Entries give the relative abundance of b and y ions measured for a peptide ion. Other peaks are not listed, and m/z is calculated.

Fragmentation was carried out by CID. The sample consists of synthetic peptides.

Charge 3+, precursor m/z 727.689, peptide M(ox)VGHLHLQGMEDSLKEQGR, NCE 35
247.111/3% b2;304.133/3% b3;309.172/7% y5 2+;360.199/27% y3;365.714/3% y6 2+;409.230/30% y7 2+;441.191/10% b4;466.743/20% y8 2+;489.242/47% y4;495.253/30% b9 2+;
531.265/7% y9 2+;554.276/20% b5;560.773/10% b10 2+;617.337/53% y5;625.296/47% y11 2+;682.808/27% b12 2+;689.325/20% y12 2+;691.334/47% b6;745.867/30% y13 2+;782.866/17% b14 2+;
804.419/17% b7;814.396/100% y14 2+;817.453/27% y7;846.913/10% b15 2+;870.939/67% y15 2+;911.435/23% b16 2+;932.477/37% y8;939.468/30% y16 2+;967.979/83% y17 2+;975.464/13% b17 2+;
989.499/3% b9;1003.975/3% b18 2+;1017.513/7% y18 2+;1061.522/17% y9;1120.539/3% b10;1192.563/7% y10;1249.582/20% y11;1364.609/10% b12

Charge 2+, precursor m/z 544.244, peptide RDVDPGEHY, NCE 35
301.632/2% y5 2+;319.140/6% y2;453.707/14% b8 2+;486.231/100% b4;602.257/79% y5;769.348/10% b7

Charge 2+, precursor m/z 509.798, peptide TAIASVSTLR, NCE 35
173.092/20% b2;175.119/4% y1;286.176/32% b3;288.203/9% y2;331.695/2% y6 2+;357.213/29% b4;389.251/23% y3;423.756/65% y8 2+;444.245/15% b5;459.274/3% y9 2+;
476.283/61% y4;543.314/20% b6;575.351/29% y5;630.346/10% b7;662.383/76% y6;731.393/6% b8;733.420/100% y7;844.477/4% b9;846.504/56% y8

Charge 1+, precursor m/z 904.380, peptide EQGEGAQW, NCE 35
315.130/45% b3;333.156/27% y2;404.193/3% y3;444.173/10% b4;461.214/17% y4;501.194/4% b5;572.231/31% b6;590.257/14% y5;647.278/100% y6;700.290/83% b7;
775.337/4% y7

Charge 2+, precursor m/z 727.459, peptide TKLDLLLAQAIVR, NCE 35
230.150/6% b2;274.187/5% y2;343.234/9% b3;387.271/8% y3;458.261/35% b4;556.345/1% y10 2+;571.345/22% b5;586.367/39% y5;640.403/3% b12 2+;657.404/100% y6;
676.935/8% y12 2+;684.429/47% b6;770.488/99% y7;797.513/51% b7;868.550/26% b8;883.572/76% y8;996.609/50% b9;1067.646/10% b10;1111.683/39% y10;1180.730/10% b11;
1224.767/54% y11;1279.798/10% b12

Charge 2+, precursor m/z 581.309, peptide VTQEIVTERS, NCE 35
201.123/16% b2;262.151/9% y2;329.182/5% b3;352.701/2% y6 2+;391.194/16% y3;417.222/3% y7 2+;458.225/22% b4;481.251/45% y8 2+;492.241/83% y4;528.788/100% b9 2+;
531.775/21% y9 2+;571.309/59% b5;591.310/65% y5;670.377/33% b6;704.394/38% y6;771.425/8% b7;833.436/32% y7;900.467/7% b8;961.495/34% y8;1062.543/2% y9

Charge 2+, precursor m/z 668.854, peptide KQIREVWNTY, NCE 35
283.129/12% y2;370.245/3% b3;377.732/1% b6 2+;397.172/5% y3;470.772/10% b7 2+;484.235/1% y7 2+;526.346/5% b4;527.793/33% b8 2+;540.777/3% y8 2+;578.317/100% b9 2+;
583.251/9% y4;604.807/14% y9 2+;655.389/8% b5;754.457/40% b6;940.536/35% b7;967.463/6% y7;1054.579/18% b8;1080.547/12% y8;1155.627/1% b9;1208.606/19% y9

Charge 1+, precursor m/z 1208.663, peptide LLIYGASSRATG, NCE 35
404.225/4% y4;491.257/12% y5;560.344/9% b5;578.289/8% y6;631.381/12% b6;649.326/5% y7;706.348/16% y8;718.413/10% b7;805.445/3% b8;869.411/15% y9;
961.547/100% b9;982.495/8% y10;1032.584/18% b10;1095.579/4% y11;1133.631/24% b11